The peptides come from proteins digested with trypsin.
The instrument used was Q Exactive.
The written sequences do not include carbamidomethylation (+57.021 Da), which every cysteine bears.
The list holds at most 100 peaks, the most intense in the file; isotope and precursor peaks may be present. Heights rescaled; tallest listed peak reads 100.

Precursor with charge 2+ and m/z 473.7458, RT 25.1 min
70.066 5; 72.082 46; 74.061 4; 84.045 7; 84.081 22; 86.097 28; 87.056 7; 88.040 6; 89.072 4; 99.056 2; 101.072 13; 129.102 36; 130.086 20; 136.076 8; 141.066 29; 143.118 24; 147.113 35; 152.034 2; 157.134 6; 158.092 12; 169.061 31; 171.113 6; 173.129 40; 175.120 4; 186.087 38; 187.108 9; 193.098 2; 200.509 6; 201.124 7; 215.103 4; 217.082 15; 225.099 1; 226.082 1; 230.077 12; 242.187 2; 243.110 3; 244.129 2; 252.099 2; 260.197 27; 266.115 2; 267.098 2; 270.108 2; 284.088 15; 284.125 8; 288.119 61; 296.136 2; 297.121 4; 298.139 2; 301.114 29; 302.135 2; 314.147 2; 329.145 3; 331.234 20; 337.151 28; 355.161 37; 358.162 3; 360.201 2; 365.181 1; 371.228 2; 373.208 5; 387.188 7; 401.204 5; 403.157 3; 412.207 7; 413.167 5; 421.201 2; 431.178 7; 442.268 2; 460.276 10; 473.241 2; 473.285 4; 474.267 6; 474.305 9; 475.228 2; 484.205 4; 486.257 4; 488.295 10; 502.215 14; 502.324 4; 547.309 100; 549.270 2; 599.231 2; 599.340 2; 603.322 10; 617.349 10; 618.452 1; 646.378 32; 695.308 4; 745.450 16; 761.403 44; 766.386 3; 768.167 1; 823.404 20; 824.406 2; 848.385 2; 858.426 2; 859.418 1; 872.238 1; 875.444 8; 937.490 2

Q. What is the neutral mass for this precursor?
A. The neutral mass is 945.477 Da, from (m/z − 1.00728) × 2.

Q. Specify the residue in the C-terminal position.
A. Lysine, K.

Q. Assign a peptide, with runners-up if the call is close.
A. ANDVSEAIK
How sure: 99%

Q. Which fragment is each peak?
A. {"72.082": "imm(V)", "84.045": "imm(E-H2O)", "84.081": "imm(K-NH3)", "86.097": "imm(L/I)", "87.056": "imm(N)", "88.040": "imm(D)", "129.102": "y1-H2O", "130.086": "y1-NH3", "147.113": "y1", "158.092": "a2", "169.061": "b2-NH3", "186.087": "b2", "187.108": "internal-VS", "215.103": "internal-DV", "217.082": "internal-SE", "230.077": "internal-ND", "242.187": "y2-H2O", "260.197": "y2", "270.108": "internal-SEA-H2O", "284.088": "b3-NH3", "284.125": "internal-DVS-H2O", "288.119": "internal-SEA", "301.114": "b3", "302.135": "internal-DVS", "329.145": "internal-NDV", "331.234": "y3", "387.188": "internal-VSEA", "401.204": "internal-SEAI", "431.178": "internal-DVSE", "442.268": "y4-H2O", "460.276": "y4", "547.309": "y5", "599.231": "b6-NH3", "646.378": "y6", "761.403": "y7", "858.426": "y8-NH3", "875.444": "y8"}

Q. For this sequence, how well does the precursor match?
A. The m/z calculates to 473.7456, so the error is +0.3 ppm.

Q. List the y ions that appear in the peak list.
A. y1, y2, y3, y4, y5, y6, y7 and y8.

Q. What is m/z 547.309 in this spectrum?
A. m/z: 547.309 | Ion: y5 | Description: the last 5 residues (SEAIK), charge 1+

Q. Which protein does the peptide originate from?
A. Small ribosomal subunit protein uS5 (rpsE, A0AAE6M9H1, Treponema phagedenis), residues 59 to 67; it is shared, with other genes numbering 1.